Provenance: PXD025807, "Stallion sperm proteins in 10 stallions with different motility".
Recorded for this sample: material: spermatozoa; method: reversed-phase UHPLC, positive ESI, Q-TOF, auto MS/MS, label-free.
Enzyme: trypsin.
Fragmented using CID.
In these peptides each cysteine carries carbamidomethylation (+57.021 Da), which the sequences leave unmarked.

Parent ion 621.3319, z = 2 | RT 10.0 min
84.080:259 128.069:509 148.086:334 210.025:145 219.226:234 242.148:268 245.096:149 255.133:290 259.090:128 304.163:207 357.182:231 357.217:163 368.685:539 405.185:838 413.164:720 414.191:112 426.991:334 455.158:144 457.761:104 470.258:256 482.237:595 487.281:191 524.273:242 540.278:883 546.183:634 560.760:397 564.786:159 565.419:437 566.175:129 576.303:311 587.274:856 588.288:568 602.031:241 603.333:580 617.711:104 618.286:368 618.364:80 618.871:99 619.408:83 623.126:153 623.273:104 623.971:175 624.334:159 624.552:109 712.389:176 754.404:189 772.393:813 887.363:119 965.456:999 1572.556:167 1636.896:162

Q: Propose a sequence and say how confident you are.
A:
- LGADIGKGPEER, 99%

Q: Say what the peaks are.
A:
ion	m/z
imm K-NH3	84.080
b3+	242.148
y2+	304.163
b4+	357.182
b5+	470.258
y11++	564.786
y5+	587.274
b8+	712.389
y7+	772.393

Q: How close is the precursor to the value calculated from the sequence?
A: Theory gives m/z 621.3279; the error is then +6.5 ppm.